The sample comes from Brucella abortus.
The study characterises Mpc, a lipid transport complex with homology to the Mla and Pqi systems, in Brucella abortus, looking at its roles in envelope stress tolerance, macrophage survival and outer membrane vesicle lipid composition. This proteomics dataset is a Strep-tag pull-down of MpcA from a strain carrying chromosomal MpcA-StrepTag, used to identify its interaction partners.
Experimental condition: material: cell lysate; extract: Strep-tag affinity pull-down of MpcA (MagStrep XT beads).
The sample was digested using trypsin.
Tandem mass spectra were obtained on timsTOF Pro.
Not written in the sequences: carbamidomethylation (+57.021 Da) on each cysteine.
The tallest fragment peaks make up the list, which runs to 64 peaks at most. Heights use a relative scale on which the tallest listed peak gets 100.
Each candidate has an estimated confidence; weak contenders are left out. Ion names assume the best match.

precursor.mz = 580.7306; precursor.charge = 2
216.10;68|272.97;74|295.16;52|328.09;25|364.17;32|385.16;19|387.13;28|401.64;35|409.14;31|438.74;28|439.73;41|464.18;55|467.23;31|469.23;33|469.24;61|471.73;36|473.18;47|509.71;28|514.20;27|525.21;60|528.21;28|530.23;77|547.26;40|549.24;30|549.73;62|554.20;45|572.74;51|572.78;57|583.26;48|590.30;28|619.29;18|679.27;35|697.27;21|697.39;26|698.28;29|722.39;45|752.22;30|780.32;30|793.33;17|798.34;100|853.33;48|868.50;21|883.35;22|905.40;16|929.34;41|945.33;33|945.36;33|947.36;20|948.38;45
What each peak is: 467.23 is y3, 697.27 is y5, 798.34 is y6, 945.36 is y7, 473.18 is y7^2, 216.10 is b2, 464.18 is b4, 679.27 is y5-18, 780.32 is y6-18, 528.21 is y8-18^2
Best hit: SQM[Oxidation]TDDEYR (0.99)
Modified residues: oxidation on M3 | Precursor mass error: +1.3 ppm | Explained intensity: 23% | Bonds covered: 4 of 8 | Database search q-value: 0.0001 | Source protein: Glucose-6-phosphate 1-dehydrogenase (zwf, Q578Q7) | Position in protein: 52-60 | Measured neutral mass: 1159.447 Da | Order not fixed by the main ion series: S1-Q2, E7-R9